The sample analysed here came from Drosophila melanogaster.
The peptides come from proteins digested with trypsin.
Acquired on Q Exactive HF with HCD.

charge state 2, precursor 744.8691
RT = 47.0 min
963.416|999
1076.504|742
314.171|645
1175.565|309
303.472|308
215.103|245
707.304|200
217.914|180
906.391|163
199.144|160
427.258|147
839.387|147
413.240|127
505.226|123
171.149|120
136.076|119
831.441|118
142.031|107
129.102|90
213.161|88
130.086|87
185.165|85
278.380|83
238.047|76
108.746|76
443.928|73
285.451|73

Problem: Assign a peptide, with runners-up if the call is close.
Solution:
1. VDVVLGAQW[Oxidation]GDEGK (90%)

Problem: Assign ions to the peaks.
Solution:
- y5, 505.226
- y6, 707.304
- y8, 906.391
- y9, 963.416
- y10, 1076.504
- y11, 1175.565
- b2, 215.103
- b3, 314.171
- b4, 413.240
- y1-H2O, 129.102
- y1-NH3, 130.086
- internal VV-CO, 171.149
- internal VL-CO, 185.165
- internal VV, 199.144
- internal VL, 213.161
- internal DVVL, 427.258

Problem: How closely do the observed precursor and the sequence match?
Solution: The calculated value is m/z 744.8701, and the resulting error is -1.3 ppm.

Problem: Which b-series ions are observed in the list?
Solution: b2, b3 and b4.

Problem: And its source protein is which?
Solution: Adenylosuccinate synthetase (Adss, Q9Y0Y2), residues 26 to 39; number of other genes with the same peptide: 1.